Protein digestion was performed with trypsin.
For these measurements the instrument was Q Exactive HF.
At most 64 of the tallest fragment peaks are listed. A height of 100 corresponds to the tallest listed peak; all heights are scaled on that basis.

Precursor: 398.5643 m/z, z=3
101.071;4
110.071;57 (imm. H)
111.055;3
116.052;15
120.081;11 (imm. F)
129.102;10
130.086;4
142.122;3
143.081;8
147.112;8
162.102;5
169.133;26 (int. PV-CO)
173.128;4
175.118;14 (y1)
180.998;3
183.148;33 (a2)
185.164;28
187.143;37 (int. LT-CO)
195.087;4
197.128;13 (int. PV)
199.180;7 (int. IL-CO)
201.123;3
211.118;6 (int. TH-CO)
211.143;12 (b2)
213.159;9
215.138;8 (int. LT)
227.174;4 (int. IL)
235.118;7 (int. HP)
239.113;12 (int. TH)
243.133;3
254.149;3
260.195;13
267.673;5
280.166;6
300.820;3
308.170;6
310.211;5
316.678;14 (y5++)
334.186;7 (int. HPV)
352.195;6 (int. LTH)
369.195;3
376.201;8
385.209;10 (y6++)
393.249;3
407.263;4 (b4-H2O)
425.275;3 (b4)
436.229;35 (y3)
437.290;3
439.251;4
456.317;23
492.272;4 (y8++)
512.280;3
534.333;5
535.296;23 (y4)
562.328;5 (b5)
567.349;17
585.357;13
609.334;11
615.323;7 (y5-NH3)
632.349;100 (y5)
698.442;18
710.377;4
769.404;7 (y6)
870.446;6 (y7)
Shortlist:
* PILTHPVFNR (confidence 99%)
PTMs: none
Formula: C56H88N16O13
Mass error: -0.5 ppm
Backbone bonds with an ion: 7 of 9
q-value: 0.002
Termini: one end was not made by the enzyme
Stretches of unproven order: P1-I2, F8-N9